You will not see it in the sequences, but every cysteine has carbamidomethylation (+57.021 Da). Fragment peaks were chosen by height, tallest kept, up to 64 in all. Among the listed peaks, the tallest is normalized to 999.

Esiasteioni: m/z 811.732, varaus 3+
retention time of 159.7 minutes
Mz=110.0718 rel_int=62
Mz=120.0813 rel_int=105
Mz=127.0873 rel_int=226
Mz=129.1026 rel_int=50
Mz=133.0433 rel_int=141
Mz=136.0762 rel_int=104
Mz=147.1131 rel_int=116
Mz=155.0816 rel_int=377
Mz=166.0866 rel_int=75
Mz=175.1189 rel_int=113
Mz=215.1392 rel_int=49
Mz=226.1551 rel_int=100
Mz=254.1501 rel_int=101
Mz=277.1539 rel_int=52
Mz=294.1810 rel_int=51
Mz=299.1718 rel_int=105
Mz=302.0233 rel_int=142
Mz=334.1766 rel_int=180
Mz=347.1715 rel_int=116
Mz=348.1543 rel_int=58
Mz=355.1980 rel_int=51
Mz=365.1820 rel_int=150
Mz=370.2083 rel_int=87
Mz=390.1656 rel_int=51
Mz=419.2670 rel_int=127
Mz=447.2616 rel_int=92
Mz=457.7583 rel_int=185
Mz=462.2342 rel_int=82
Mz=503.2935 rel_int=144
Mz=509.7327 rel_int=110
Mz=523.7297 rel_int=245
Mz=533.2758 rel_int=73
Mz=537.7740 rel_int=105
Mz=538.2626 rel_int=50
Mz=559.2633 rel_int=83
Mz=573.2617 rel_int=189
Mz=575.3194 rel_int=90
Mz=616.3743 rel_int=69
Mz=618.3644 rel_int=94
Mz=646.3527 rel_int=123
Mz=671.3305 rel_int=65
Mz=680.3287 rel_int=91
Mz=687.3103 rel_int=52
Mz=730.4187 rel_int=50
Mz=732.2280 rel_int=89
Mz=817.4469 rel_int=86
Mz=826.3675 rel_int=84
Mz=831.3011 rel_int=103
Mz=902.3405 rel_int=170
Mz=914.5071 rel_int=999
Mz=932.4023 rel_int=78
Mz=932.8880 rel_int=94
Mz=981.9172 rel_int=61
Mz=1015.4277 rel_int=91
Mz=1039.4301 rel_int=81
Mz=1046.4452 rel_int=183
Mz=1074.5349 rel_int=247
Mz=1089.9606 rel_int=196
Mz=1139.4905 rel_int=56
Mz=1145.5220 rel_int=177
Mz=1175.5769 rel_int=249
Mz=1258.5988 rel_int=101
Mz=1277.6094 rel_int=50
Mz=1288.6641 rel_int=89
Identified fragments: 175.1189 y1 +R, 503.2935 y5, 616.3743 y6 +L, 730.4187 y7 +N, 817.4469 y8 +S, 914.5071 y9 +P, 457.7583 y9++, 1074.5349 y10 +C, 537.7740 y10++, 1175.5769 y11 +T, 1288.6641 y12 +L, 826.3675 b6, 1046.4452 b8 +GY, 523.7297 b8++, 1145.5220 b9 +V, 573.2617 b9++, 1258.5988 b10 +L, 680.3287 b11++ +T, 671.3305 b11-H2O++, 215.1392 int LT, 334.1766 int LGY, 110.0718 Imm-H, 133.0433 Imm-C(cam), 136.0762 Imm-Y
Matches:
1) M[Oxidation]WNQHLGYVLTCPSNLGTGLR, probability 75%
2) MW[Oxidation]NQHLGYVLTCPSNLGTGLR, probability 20%
Protein match: Creatine kinase M-type (CKM, P06732)
Protein positions: 272-292
Organism: Homo sapiens

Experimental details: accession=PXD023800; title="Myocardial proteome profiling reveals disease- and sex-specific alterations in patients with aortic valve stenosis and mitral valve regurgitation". This sample is of Homo sapiens origin. Sample conditions: run type: pooled QC; method: Q Exactive HF-X, label-free data-dependent acquisition, unfractionated. Peptides were generated by digestion with trypsin. The fragmentation method was HCD.